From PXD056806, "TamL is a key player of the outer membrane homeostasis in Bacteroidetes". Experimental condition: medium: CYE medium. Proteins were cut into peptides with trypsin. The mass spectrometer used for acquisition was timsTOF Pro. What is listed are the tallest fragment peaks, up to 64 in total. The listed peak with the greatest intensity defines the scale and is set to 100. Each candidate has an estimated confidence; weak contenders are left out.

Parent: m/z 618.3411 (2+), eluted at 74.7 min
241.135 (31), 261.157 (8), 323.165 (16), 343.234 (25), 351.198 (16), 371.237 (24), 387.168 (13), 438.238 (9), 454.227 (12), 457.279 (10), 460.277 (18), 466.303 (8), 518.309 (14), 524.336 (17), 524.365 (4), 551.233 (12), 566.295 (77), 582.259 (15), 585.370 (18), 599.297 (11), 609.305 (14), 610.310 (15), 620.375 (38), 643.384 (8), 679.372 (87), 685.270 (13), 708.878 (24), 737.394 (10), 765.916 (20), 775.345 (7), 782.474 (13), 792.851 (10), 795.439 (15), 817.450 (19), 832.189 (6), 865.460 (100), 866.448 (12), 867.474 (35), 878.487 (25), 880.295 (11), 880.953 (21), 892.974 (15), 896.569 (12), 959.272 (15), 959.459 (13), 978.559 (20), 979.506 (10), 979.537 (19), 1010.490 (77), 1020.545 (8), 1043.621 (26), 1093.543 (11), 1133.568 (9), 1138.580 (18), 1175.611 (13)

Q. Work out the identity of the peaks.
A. y5 (566.295) | y6 (679.372) | y7 (865.460) | y8 (978.559) | b7 (817.450)

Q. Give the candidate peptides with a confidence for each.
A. ASVIWIFSGQK
Match probability: 0.99
Competing matches: none found

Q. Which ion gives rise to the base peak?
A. The ion observed at m/z 865.460 is y7. It represents the last 7 residues (WIFSGQK), charge 1+.

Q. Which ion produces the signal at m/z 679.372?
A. The signal at m/z 679.372 is annotated y6: the last 6 residues (IFSGQK), charge 1+.

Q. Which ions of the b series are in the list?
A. b7.

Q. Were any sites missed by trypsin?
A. Missed cleavages: none.